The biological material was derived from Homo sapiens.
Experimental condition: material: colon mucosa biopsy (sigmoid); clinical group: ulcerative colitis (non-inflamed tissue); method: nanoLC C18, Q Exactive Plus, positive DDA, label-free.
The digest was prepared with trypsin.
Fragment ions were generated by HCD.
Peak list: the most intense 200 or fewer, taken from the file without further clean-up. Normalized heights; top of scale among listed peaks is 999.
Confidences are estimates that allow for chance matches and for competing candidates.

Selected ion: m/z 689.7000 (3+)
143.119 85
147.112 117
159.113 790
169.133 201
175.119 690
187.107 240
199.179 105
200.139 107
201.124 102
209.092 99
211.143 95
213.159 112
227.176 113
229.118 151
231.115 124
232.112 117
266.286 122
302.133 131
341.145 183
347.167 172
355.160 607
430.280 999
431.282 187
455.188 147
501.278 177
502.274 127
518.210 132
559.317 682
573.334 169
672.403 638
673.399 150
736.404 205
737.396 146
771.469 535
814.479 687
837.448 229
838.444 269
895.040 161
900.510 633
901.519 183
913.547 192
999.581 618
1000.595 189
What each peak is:
ion	m/z
a(2)	159.113
y(1)	175.119
b(2)	187.107
VE-CO internal	201.124
LV internal	213.159
VE internal	229.118
b(3)	302.133
PEN internal	341.145
y(4)	430.280
y(4) isotope	431.282
PENN internal	455.188
y(5)	559.317
y(6)	672.403
y(7)	771.469
y(8)	900.510
y(8) isotope	901.519
y(9)	999.581
Hits:
#1 SVDPENNPTLVEVLEGVVR isolated at M+1, 0.90
Chemical formula: C89H148N24O32; Matched intensity: 59%; Bond coverage: 9 of 18; Protein: Transportin-3 (TNPO3, Q9Y5L0); Residues: 450-468; Observed mass: 2066.078 Da (M+1 peak); Stretches of unproven order: S1-V2, P4-L10, G16-V18